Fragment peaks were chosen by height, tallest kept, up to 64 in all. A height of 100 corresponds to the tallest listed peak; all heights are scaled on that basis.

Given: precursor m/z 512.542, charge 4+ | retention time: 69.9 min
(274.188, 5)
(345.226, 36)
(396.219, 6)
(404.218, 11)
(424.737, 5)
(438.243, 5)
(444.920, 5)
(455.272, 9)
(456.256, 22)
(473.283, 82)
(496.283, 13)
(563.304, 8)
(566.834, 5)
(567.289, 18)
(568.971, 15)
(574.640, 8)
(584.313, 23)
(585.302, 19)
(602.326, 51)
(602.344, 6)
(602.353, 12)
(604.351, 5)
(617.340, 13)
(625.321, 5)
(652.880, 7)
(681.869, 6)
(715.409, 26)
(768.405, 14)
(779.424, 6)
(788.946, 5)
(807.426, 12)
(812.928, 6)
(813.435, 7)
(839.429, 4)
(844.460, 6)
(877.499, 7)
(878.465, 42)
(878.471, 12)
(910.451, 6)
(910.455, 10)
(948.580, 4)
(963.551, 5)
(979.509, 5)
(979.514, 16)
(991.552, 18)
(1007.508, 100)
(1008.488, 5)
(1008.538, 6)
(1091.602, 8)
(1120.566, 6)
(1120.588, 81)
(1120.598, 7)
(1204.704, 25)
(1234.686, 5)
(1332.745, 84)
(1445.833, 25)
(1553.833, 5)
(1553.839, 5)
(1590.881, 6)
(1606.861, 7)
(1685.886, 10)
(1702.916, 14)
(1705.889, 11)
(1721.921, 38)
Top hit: VLLPAHRPTFAELEQAVR
Probability correct: 99%
Modifications: none | Intensity explained: 51%
Peak assignments: b12 (1332.745), y4 (473.283), y5 (602.326), y15 (1721.921), y3 (345.226), y6 (715.409), b13 (1445.833), y5-H2O (584.313), y4-NH3 (456.256), y5-NH3 (585.302), y13-H2O++ (768.405), b15 (1702.916), b16-H2O++ (878.471), b11++ (602.353), b15-NH3 (1685.886), y4-H2O (455.272), y15+++ (574.640), y14-H2O (1606.861), y14++ M+1 (813.435), y7 (844.460), b14-NH3++ (779.424), y14++ (812.928), y2 (274.188), b10++ (566.834), b12+++ (444.920), y13 (1553.833)

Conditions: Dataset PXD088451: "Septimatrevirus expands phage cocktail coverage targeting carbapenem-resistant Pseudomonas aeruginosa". The protein sample was treated with trypsin for digestion. For these measurements the instrument was timsTOF HT.